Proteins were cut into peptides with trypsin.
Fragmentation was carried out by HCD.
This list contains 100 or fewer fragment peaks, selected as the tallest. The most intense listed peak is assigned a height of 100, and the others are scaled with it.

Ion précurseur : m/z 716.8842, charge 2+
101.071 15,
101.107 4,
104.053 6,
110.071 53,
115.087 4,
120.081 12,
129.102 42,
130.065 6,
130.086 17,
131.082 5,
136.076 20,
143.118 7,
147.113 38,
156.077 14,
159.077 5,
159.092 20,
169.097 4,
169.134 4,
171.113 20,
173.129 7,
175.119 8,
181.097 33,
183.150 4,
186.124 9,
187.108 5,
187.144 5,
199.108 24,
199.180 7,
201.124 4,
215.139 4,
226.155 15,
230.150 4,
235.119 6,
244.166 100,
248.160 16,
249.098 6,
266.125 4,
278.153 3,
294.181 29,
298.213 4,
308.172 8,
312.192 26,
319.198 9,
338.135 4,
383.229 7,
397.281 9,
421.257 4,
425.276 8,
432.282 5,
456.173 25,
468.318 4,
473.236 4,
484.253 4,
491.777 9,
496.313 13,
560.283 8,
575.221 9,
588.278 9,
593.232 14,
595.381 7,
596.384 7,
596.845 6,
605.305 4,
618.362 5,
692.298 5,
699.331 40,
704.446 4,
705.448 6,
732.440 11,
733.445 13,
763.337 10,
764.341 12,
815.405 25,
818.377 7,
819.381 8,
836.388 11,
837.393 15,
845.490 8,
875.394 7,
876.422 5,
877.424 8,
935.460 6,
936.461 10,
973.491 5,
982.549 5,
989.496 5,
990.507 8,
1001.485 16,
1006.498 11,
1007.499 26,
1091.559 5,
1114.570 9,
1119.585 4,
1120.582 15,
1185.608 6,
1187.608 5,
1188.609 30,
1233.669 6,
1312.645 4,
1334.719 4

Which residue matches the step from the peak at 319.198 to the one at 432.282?
Observed 113.084, residue mass 113.084, matched to leucine or isoleucine (L/I).

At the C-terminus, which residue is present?
K, that is, lysine.

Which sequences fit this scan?
[-17.0265]-QEPLHQVWLATK [almost certain]

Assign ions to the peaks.
110.07: Imm-H
129.10: y1-18
147.11: y1
815.41: b7
159.09: Imm-W
130.09: y1-17
248.16: y2
1001.49: b8
101.07: Imm-Q
319.20: y3
588.28: b5
1114.57: b9
491.78: y8^2
560.28: a5
845.49: y7
1185.61: b10
596.85: y10^2
982.55: y8
618.36: y5
432.28: y4
973.49: a8
338.14: b3
230.15: y2-18
101.11: Imm-K